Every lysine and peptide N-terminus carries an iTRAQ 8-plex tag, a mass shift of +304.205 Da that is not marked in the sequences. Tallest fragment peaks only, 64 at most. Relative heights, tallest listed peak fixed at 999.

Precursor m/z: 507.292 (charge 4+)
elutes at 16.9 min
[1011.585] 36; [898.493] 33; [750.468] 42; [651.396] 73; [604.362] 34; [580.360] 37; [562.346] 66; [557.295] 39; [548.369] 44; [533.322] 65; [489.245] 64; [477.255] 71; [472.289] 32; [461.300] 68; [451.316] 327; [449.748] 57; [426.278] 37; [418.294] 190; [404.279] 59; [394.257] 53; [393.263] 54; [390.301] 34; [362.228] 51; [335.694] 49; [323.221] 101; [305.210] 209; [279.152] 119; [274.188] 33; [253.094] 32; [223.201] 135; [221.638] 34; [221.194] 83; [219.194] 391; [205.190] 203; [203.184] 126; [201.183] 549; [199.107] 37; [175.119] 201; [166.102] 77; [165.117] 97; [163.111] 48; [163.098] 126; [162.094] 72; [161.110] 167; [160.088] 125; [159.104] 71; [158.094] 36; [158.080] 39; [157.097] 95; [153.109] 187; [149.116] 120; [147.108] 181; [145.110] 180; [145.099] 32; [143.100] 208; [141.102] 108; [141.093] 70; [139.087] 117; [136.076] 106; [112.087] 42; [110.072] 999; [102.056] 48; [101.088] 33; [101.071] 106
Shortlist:
1. LHDVELHQVAEK (99%)
Explained intensity: 31%
Backbone bonds with an ion: 8 of 11
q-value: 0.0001
Species: Acanthochromis polyacanthus
Measured neutral mass: 2025.139 Da
Matched peaks:
- 451.316: y(1)
- 580.360: y(2)
- 651.396: y(3)
- 750.468: y(4)
- 418.294: b(1)
- 335.694: b(3)++
- 898.493: b(5)
- 449.748: b(5)++
- 1011.585: b(6)
- 562.346: y(2)-H2O
- 390.301: a(1)
- 101.071: imm(Q)
- 102.056: imm(E)
- 110.072: imm(H)
- 305.210: tag ion

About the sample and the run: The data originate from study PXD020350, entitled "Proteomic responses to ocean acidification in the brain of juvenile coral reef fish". This one is from Acanthochromis polyacanthus. Sample details: material: whole brain; time: juvenile, 5 weeks old; extract: protein, tryptic peptides, SCX fractionated; mixed channels: control and elevated CO2 (short-term, long-term, inter-generational) for sensitive and tolerant parental phenotypes. Cleaved with trypsin. Instrument for these spectra: Q Exactive HF.